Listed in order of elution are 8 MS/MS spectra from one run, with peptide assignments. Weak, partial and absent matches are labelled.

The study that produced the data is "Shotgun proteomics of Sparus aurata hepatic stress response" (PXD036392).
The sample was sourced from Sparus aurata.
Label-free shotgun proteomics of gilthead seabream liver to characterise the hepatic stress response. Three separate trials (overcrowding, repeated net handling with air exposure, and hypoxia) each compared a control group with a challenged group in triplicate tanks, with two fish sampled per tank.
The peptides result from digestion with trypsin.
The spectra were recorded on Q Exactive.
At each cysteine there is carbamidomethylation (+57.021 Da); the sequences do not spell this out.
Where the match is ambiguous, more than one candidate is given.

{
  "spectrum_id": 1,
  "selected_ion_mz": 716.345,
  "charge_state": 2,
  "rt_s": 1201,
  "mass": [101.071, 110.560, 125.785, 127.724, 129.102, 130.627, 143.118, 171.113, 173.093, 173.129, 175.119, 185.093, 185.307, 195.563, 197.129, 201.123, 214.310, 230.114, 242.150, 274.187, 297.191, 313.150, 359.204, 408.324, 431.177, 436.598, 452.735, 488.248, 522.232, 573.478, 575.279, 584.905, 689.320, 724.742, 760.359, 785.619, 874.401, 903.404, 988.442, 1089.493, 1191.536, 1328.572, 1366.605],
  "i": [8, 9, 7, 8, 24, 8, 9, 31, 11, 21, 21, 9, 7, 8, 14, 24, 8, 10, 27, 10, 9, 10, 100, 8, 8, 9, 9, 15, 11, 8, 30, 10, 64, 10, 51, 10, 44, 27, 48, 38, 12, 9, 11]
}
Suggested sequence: LGATTNNANSEPSR
Match confidence: very strong
PTMs: none; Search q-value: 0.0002; Species: Sparus aurata
Annotated peaks:
- a2, 143.118
- b2, 171.113
- int AT, 173.093
- y1, 175.119
- int PS, 185.093
- int GAT, 230.114
- b3, 242.150
- y3, 359.204
- y4, 488.248
- y5, 575.279
- y6, 689.320
- y7, 760.359
- y8, 874.401
- y9, 988.442
- y10, 1089.493

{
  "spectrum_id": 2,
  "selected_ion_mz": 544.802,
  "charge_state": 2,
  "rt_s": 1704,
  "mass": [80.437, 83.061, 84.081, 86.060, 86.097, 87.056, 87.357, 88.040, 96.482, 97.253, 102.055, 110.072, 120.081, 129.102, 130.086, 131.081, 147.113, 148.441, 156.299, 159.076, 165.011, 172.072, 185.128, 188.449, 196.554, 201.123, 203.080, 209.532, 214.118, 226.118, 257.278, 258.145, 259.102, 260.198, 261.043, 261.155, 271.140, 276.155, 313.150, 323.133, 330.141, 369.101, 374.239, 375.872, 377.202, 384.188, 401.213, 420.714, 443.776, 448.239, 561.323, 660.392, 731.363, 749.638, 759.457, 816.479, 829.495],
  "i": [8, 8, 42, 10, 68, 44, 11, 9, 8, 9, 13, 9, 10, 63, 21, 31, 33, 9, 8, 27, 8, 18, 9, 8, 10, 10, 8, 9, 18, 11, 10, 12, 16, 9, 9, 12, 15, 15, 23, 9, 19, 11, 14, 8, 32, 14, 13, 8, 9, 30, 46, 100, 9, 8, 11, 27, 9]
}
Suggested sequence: ASNGVVLATEK
Match confidence: very strong
PTMs: none; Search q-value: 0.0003; Species: Sparus aurata
Annotated peaks:
- imm K-17, 84.081
- imm L/I, 86.097
- imm N, 87.056
- imm E, 102.055
- y1-18, 129.102
- y1-17, 130.086
- a2, 131.081
- y1, 147.113
- b2, 159.076
- int NG, 172.072
- int LA, 185.128
- y2-18, 258.145
- int SNG, 259.102
- int NGV, 271.140
- y2, 276.155
- b4, 330.141
- y3, 377.202
- y4, 448.239
- y5, 561.323
- y6, 660.392
- y7, 759.457
- y8, 816.479

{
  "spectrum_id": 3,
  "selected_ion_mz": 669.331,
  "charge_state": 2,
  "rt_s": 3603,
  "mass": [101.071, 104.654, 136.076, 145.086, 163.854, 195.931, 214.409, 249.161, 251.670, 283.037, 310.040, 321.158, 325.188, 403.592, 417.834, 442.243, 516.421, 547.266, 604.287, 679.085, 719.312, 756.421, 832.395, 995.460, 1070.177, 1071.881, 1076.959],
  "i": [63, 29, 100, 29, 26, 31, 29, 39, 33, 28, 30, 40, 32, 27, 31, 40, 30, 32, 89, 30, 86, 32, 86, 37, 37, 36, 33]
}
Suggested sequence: LTQYIDGSGMPR
Match confidence: strong
PTMs: none; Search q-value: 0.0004; Species: Sparus aurata
Annotated peaks:
- imm Q, 101.071
- imm Y, 136.076
- b3-18, 325.188
- y5, 547.266
- y6, 604.287
- y7, 719.312
- y8, 832.395
- y9, 995.460

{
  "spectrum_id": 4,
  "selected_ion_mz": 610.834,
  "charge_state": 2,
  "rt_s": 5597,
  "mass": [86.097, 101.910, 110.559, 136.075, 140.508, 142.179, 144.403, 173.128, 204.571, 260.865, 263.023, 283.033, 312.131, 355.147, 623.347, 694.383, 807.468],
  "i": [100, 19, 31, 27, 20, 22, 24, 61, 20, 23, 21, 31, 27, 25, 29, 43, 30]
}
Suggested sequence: QGLDLALTYAR
Match confidence: strong
PTMs: none; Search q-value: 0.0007; Species: Sparus aurata
Annotated peaks:
- imm L/I, 86.097
- imm Y, 136.075
- y5, 623.347
- y6, 694.383
- y7, 807.468

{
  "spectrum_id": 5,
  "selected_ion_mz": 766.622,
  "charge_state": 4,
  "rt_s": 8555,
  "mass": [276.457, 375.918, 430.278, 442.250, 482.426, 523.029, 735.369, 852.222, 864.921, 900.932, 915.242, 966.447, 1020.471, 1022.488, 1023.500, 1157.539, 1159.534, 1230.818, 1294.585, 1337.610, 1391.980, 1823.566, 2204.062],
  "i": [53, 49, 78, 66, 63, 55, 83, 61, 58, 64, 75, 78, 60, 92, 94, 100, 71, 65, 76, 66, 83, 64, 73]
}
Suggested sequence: SVDAANTTFLLMAASIYHHEMNTDAALR
Match confidence: weak
Annotated peaks:
- y4, 430.278
- y15^2, 864.921
- y9, 1020.471
- b19^2, 1022.488
- y10, 1157.539
- y11, 1294.585

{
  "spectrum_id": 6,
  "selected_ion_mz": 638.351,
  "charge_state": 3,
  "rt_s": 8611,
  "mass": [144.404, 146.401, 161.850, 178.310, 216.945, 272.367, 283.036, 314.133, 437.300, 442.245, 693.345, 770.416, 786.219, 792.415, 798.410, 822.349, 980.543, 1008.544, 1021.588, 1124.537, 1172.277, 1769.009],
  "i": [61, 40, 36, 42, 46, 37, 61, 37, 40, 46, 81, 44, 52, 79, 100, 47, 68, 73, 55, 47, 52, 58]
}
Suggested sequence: DLNREGLPLIVFANWR
Match confidence: strong
PTMs: none; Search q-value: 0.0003; Species: Sparus aurata
Annotated peaks:
- y5, 693.345
- a7, 770.416
- y6, 792.415
- b7, 798.410
- b9, 1008.544

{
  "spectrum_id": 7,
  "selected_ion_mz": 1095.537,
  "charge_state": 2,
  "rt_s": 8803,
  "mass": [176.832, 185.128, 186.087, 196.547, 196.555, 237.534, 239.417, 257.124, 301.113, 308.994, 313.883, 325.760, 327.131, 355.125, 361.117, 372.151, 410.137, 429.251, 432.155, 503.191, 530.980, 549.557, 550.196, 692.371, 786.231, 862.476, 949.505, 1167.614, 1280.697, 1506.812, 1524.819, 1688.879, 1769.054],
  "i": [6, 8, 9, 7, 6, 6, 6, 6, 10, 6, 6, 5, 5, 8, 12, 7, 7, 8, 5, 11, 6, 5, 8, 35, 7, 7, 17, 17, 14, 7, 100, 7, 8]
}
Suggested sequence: MDNAAYPFLAFSGIPSVSFR
Match confidence: strong
PTMs: none; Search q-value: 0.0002; Species: Sparus aurata
Annotated peaks:
- int LA, 185.128
- int NA, 186.087
- int NAA, 257.124
- int DNA, 301.113
- b3, 361.117
- int DNAA, 372.151
- int PFLA, 429.251
- b4, 432.155
- b5, 503.191
- y6, 692.371
- y8, 862.476
- y9, 949.505
- y11, 1167.614
- y12, 1280.697
- y14-18, 1506.812
- y14, 1524.819

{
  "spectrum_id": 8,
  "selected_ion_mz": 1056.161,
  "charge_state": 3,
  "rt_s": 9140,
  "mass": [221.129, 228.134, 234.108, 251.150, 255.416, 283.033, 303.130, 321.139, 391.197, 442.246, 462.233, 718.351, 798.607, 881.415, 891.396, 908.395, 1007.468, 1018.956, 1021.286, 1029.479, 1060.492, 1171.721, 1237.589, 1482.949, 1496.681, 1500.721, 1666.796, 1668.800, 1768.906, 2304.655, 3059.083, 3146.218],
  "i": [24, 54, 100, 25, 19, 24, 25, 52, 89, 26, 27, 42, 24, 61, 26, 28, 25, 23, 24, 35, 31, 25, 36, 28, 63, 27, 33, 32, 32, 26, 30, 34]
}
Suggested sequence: NLYADTTEVASTYAGIMQDQLYHIFSSQ
Match confidence: strong
PTMs: none; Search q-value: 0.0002; Species: Sparus aurata
Annotated peaks:
- b2, 228.134
- y2, 234.108
- int HI, 251.150
- y3-18, 303.130
- y3, 321.139
- b3, 391.197
- b4, 462.233
- y6, 718.351
- y7, 881.415
- b8, 908.395
- b9, 1007.468
- b10-18, 1060.492
- y10, 1237.589
- y12, 1496.681
- y14, 1666.796